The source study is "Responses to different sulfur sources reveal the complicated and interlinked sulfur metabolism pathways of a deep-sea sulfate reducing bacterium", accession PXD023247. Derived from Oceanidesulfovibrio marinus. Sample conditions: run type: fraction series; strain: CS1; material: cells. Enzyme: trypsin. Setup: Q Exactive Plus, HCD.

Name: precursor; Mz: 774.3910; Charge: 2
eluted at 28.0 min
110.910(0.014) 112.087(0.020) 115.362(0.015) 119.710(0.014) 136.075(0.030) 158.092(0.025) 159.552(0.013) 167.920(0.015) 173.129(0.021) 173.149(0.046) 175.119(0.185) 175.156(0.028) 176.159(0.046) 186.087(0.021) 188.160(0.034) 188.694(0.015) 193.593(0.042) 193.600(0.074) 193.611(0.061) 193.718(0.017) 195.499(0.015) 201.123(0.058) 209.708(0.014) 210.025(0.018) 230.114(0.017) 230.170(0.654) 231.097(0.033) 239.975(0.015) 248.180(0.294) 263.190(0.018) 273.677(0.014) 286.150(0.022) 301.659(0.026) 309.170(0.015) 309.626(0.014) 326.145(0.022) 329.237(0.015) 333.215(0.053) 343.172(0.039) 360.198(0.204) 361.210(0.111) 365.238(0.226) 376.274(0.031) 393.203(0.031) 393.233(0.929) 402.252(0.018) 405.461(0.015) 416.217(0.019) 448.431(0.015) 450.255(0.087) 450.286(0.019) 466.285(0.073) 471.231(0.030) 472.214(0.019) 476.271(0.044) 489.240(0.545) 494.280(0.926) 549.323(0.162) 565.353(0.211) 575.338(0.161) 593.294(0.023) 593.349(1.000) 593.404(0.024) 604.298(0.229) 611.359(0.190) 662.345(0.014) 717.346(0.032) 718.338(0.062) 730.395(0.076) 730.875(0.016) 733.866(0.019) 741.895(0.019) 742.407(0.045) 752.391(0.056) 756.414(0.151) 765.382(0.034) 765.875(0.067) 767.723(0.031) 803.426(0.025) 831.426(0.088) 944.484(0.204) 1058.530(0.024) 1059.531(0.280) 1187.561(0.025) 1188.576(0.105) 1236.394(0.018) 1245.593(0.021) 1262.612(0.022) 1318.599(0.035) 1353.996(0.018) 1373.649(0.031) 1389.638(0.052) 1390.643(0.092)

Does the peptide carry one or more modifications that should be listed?
Yes, this peptide carries a TMT 6/10/11-plex tag on the N-terminus.

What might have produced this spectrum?
- [+229.1629]-MQDNILDEGQR (99%)

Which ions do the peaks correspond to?
* 112.087 = immonium R-NH3
* 158.092 = y1-NH3
* 175.119 = y1
* 230.170 = tag ion
* 286.150 = y2-NH3
* 333.215 = a1
* 343.172 = y3-NH3
* 360.198 = y3
* 361.210 = b1
* 471.231 = y4-H2O
* 472.214 = y4-NH3
* 489.240 = y4
* 604.298 = b3
* 717.346 = y6
* 718.338 = b4
* 765.382 = parent-H2O++
* 765.875 = parent-NH3++
* 803.426 = a5
* 831.426 = b5
* 944.484 = y8
* 1059.531 = b7
* 1187.561 = y10
* 1188.576 = b8
* 1245.593 = b9
* 1373.649 = b10

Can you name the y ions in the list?
y1, y3, y4, y6, y8 and y10.

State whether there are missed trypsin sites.
Zero missed sites.

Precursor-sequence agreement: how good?
A theoretical m/z of 774.3879 puts the error at +4.0 ppm.